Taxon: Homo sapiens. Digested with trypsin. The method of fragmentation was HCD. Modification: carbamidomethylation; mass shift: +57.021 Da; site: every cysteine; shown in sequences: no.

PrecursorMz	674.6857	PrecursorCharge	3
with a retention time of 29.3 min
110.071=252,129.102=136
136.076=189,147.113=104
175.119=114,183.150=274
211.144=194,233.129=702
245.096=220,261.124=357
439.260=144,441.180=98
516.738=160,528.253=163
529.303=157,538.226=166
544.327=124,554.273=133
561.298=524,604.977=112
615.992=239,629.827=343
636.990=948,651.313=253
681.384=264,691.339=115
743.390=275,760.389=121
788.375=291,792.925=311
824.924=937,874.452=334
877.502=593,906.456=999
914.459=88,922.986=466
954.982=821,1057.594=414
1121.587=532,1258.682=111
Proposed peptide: IPYYNIHPM[Oxidation]PVHLQQR (very strong)
Mods: oxidation on M9; Molecular formula: C93H140N26O23S; Explained intensity: 87%; Stretches of unproven order: P8-M9, P10-V11, L13-Q15
Peaks accounted for: 110.071 (immonium H); 136.076 (immonium Y); 175.119 (y1); 183.150 (a2); 211.144 (b2); 233.129 (int PY-28); 245.096 (int PM[Oxidation]); 261.124 (int PY); 439.260 (y7^2+); 441.180 (int YYN); 529.303 (y9-64^2+); 544.327 (y4); 561.298 (y9^2+); 629.827 (y10^2+); 636.990 (y15^3+); 651.313 (b5); 681.384 (y5); 743.390 (y12^2+); 788.375 (int PYYNIH); 792.925 (y13-64^2+); 824.924 (y13^2+); 874.452 (y14-64^2+); 877.502 (y7); 906.456 (y14^2+); 922.986 (y15-64^2+); 954.982 (y15^2+); 1057.594 (y9-64); 1121.587 (y9)